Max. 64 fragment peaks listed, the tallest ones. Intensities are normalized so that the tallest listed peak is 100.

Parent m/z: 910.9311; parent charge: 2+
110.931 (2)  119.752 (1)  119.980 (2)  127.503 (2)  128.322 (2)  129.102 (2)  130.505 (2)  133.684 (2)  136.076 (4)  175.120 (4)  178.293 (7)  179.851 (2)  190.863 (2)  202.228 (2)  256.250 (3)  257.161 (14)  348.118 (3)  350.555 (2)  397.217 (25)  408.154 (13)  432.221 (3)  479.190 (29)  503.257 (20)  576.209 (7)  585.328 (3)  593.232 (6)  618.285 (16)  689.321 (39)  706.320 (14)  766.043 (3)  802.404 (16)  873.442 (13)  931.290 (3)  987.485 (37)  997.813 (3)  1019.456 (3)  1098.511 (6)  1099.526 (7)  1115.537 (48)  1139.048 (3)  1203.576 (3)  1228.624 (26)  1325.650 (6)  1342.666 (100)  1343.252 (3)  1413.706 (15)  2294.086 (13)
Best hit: KQC[Trioxidation]ANLQNAIADAEQR
Confidence: 0.85
Modified residues: trioxidation on C3 | Chemical formula: C71H121N25O29S | Mass error: -0.3 ppm | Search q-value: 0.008 | From protein: Keratin, type II cytoskeletal 5 (KRT5, P13647) | Position in protein: 405-420 | Taxon: Homo sapiens | Residues the ladder does not order: K1-Q2, E14-Q15
Fragment ions: y1 at 175.120 | b2 at 257.161 | b3 at 408.154 | y3 at 432.221 | b4 at 479.190 | y4 at 503.257 | b5-NH3 at 576.209 | b5 at 593.232 | y5 at 618.285 | y6 at 689.321 | b6 at 706.320 | y7 at 802.404 | y8 at 873.442 | y9 at 987.485 | b9 at 1019.456 | y10-NH3 at 1098.511 | y10 at 1115.537 | b11 at 1203.576 | y11 at 1228.624 | y12-NH3 at 1325.650 | y12 at 1342.666 | y13 at 1413.706

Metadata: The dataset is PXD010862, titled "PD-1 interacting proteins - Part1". The specimen is from Mus musculus. Sample details: material: CD4+ effector T cells; extract: Strep-Tactin affinity purification of PD-1 complexes. The proteins underwent trypsin digestion. The mass spectrometer used for acquisition was Orbitrap Fusion Lumos. These are deconvoluted peaks, so an ion of higher charge, the precursor included, can appear at its 1+ m/z.